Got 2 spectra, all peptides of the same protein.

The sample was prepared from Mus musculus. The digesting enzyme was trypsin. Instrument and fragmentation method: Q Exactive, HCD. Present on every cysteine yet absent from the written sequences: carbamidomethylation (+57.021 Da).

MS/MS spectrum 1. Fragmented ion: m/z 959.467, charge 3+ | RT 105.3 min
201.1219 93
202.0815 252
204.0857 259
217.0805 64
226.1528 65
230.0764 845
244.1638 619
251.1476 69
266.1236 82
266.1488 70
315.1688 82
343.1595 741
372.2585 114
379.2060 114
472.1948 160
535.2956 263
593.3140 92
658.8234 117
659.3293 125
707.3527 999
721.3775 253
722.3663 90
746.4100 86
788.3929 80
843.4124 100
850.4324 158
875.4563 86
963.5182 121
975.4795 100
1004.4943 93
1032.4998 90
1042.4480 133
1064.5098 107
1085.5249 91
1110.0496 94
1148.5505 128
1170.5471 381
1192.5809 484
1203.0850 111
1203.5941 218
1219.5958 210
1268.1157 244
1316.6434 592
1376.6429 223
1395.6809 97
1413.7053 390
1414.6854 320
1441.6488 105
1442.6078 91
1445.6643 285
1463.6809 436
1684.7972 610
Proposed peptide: NDIEWGVLHQPSSPPAGSEESTWKPK
ID confidence: 99%
Assigned peaks:
202.08 a2
217.08 int. SE
226.15 y2-H2O
230.08 b2
244.16 y2
251.15 int. LH
266.12 int. HQ
266.15 int. PPA
315.17 a3
343.16 b3
372.26 y3
379.21 int. LHQ
472.19 b4
658.82 y12++
659.33 y12++ iso1
707.35 y13++
746.41 y6
875.46 y7
975.48 y18++
1004.49 y8
1064.51 b9
1110.05 y21++
1148.55 y10
1192.58 b10
1203.09 y22++
1203.59 y22++ iso1
1219.60 y11
1316.64 y12
1376.64 b12
1395.68 y13-H2O
1413.71 y13
1445.66 b13-H2O
1463.68 b13
1684.80 y16

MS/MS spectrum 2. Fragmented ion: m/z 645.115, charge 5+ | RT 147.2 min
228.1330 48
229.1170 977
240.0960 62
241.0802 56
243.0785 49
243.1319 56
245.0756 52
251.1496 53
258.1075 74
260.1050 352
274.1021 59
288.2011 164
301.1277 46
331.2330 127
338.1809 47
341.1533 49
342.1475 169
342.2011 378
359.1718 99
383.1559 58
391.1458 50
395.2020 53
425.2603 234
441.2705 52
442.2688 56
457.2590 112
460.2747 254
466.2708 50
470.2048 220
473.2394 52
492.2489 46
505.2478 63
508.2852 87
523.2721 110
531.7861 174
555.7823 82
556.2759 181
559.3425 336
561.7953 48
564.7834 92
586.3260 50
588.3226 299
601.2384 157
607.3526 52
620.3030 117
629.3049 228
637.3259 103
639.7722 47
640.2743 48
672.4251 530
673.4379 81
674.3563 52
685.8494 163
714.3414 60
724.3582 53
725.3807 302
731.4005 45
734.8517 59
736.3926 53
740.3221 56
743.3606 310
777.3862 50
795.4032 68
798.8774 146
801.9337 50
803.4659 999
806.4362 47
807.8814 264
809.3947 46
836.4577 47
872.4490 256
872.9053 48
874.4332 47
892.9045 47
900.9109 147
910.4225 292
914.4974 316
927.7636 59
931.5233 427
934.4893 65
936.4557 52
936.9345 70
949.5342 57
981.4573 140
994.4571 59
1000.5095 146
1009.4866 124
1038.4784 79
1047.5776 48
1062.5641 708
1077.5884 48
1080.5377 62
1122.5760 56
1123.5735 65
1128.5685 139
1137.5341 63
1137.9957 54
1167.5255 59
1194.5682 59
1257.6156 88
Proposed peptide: DILVGLSHLESADAGEEDLEQQFHYHLR
ID confidence: 99%
Assigned peaks:
229.12 b2
258.11 int. ADA
274.10 int. SAD
288.20 y2
338.18 int. LSH
342.20 b3
395.20 int. GLSH
425.26 y3
441.27 b4
492.25 y7-NH3++
556.28 y8-NH3++
564.78 y8++
588.32 y4
620.30 y9-H2O++
629.30 y9++
685.85 y10++
725.38 y5
734.85 y11-NH3++
743.36 y11++
798.88 y12-H2O++
807.88 y12++
872.45 y6
900.91 y14++
927.76 y24+++
1000.51 y7
1038.48 b20-H2O++
1077.59 b10
1128.57 y8
1257.62 y9
Likely co-fragmented peptide: EVMQMLVELAK (2+), giving y3 331.23, y4 460.27, y5 559.34, y6 672.43, y7 803.47, y8 931.52, y9 1062.56

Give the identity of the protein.
Mid1-interacting protein 1 (Mid1ip1, Q9CQ20).

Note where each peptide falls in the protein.
NDIEWGVLHQPSSPPAGSEESTWKPK (98-123), DILVGLSHLESADAGEEDLEQQFHYHLR (124-151).

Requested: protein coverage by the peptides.
54/182 residues (30%).